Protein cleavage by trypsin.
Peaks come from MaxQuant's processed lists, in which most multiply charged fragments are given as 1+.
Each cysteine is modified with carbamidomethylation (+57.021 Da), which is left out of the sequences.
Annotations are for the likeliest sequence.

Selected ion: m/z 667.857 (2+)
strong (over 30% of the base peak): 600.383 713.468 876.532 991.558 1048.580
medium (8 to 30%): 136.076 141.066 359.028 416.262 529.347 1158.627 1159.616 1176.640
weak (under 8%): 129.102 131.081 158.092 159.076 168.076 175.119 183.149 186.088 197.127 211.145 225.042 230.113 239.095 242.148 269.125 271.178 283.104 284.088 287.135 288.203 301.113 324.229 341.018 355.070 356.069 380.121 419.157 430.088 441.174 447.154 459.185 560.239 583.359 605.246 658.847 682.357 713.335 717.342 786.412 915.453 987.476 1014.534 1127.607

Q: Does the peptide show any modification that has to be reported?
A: No, none to report.

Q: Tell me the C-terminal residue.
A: Arginine, i.e. R.

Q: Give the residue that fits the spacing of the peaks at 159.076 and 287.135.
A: The peaks are 128.059 apart, matching glutamine (Q) with residue mass 128.059.

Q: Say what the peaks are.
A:
- 175.119: y1 +R
- 288.203: y2 +L
- 416.262: y3 +Q
- 529.347: y4 +L
- 600.383: y5 +A
- 713.468: y6 +L
- 876.532: y7 +Y
- 991.558: y8 +D
- 1048.580: y9 +G
- 1176.640: y10 +Q
- 159.076: b2 +GT
- 287.135: b3 +Q
- 459.185: b5 +GD
- 158.092: y1-NH3
- 271.178: y2-NH3
- 583.359: y5-NH3
- 1158.627: y10-H2O
- 1159.616: y10-NH3
- 141.066: b2-H2O
- 269.125: b3-H2O
- 441.174: b5-H2O
- 131.081: a2
- 658.847: parent-H2O²⁺
- 186.088: QG internal
- 230.113: TQ internal
- 242.148: LQ internal
- 301.113: QGD internal
- 136.076: Y immonium

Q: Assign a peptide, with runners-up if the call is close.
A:
  GTQGDYLALQLR, almost certain

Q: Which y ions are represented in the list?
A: y1, y2, y3, y4, y5, y6, y7, y8, y9 and y10.

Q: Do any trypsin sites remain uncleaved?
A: There are none.